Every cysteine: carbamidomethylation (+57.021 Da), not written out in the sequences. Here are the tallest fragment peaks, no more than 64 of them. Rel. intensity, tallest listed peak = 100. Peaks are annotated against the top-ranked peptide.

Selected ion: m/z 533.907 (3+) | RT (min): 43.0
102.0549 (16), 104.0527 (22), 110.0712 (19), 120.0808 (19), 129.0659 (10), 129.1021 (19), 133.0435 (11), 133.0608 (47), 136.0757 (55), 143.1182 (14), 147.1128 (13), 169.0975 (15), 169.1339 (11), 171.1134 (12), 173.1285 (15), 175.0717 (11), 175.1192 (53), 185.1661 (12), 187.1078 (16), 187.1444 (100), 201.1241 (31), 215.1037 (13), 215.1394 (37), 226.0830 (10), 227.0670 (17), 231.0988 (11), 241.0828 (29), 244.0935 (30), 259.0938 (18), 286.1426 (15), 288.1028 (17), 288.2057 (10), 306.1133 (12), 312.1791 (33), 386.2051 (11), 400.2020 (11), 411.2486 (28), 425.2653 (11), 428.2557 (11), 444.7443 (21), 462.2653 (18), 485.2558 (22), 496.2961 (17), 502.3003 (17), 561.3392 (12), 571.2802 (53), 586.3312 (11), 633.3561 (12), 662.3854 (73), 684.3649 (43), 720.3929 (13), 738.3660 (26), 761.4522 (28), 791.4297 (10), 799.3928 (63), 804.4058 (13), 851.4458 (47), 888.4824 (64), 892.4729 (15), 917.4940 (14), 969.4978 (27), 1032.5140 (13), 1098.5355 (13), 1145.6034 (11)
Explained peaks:
175.1192 → y1
312.1791 → y2
411.2486 → y3
571.2802 → y4
286.1426 → y4²⁺
684.3649 → y5
799.3928 → y6
400.2020 → y6²⁺
969.4978 → y8
485.2558 → y8²⁺
1098.5355 → y9
244.0935 → b2
226.0830 → b2-H2O
227.0670 → b2-NH3
102.0549 → imm(E)
110.0712 → imm(H)
133.0435 → imm(C(cam))
Best candidate: DQEEEGLDLCVHR (confident, 99%)
Chemical formula: C64H102N20O26S | Calculated mass: 1598.6995 Da | Matched intensity: 31% | Bond coverage: 9 of 12 | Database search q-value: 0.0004 | From protein: Galectin-3-binding protein (LOC113939239, A0A6J2FLH2) | Species: Zalophus californianus | Measured neutral mass: 1598.699 Da

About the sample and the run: Sample: Zalophus californianus. Sample details: material: plasma, undepleted. The digestion used trypsin. Instrument of acquisition: Orbitrap Fusion Lumos.